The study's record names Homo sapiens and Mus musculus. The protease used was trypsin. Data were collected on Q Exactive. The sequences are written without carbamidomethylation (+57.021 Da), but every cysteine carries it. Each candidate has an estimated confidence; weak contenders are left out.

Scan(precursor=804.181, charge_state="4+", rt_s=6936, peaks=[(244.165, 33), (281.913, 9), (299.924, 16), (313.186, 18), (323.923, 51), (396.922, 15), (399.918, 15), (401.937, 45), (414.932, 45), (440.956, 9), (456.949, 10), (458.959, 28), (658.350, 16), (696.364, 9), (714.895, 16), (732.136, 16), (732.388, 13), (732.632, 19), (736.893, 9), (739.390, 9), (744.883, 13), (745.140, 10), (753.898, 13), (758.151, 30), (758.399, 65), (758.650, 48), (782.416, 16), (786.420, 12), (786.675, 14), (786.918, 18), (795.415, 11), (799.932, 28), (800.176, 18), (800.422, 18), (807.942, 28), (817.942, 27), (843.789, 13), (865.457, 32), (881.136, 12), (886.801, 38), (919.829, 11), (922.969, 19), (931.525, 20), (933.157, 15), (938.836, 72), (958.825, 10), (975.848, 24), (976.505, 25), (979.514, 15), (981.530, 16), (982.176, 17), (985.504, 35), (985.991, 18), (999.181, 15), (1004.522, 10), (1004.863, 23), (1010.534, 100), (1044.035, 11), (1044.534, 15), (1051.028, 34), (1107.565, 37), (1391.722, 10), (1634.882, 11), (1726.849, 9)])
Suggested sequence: ALSQGVESVKKEIDDSVLGQTGPYRRPQR (0.90)
Mods: none
Elemental formula: C137H229N43O46
Intensity explained: 48%
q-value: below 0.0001
Measured neutral mass: 3212.695 Da
Order not fixed by the main ion series: Q4-G5, V6-E7, S8-K11, S16-V17, G19-R25, P27-R29
Fragment assignments:
ion	m/z
a3	244.165
y11 2+	658.350
y18 3+	696.364
y12 2+	714.895
y27 4+	758.151
y27 4+ M+1	758.399
y27 4+ M+2	758.650
y28 4+	786.420
y28 4+ M+1	786.675
y28 4+ M+2	786.918
prec-NH3 4+	799.932
prec-NH3 4+ M+1	800.176
b15 2+	800.422
y14 2+	807.942
y22 3+	843.789
y15 2+	865.457
b25 3+	886.801
y24 3+	919.829
y16 2+	922.969
b26 3+	938.836
y17 2+	979.514
y26 3+	981.530
y27 3+	1010.534
y18 2+	1044.035
y18 2+ M+1	1044.534